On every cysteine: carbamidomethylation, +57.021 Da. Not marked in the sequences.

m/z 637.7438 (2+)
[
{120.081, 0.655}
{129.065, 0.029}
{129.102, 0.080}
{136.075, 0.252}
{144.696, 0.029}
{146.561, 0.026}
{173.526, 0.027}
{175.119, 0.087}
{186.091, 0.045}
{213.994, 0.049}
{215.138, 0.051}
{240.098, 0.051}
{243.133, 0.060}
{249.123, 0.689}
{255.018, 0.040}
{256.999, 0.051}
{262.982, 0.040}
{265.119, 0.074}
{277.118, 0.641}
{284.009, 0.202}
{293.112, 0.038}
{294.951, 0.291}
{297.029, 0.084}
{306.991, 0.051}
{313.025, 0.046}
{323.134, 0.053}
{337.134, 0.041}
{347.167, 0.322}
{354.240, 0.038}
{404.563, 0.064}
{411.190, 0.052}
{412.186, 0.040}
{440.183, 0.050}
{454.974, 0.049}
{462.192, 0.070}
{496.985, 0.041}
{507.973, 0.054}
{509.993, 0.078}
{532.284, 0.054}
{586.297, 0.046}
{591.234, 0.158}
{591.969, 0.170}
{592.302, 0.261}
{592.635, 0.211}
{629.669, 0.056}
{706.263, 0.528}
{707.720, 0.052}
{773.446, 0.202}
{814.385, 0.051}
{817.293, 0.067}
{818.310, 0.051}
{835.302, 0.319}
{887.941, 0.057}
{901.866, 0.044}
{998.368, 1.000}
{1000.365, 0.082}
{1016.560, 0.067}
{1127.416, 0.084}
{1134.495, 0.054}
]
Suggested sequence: FEYEDEDGDR (high, 99%)
Modified residues: none
Elemental formula: C53H71N13O24
Error: -0.3 ppm
Cleavages seen: 8 of 9
Source protein: Dual specificity mitogen-activated protein kinase kinase 5 (MAP2K5, Q13163)
Location: 60-69
Taxon: Homo sapiens
Observed mass: 1273.473 Da
Stretches of unproven order: G8-D9
Ion assignments: 120.081 -> immonium F, 136.075 -> immonium Y, 175.119 -> y1, 249.123 -> a2, 265.119 -> int. EY-28, 277.118 -> b2, 293.112 -> int. EY, 347.167 -> y3, 412.186 -> a3, 440.183 -> b3, 462.192 -> y4, 591.234 -> y5, 706.263 -> y6, 817.293 -> y7-18, 835.302 -> y7, 998.368 -> y8, 1127.416 -> y9

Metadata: Organism: Homo sapiens. Ion dissociation was performed by HCD.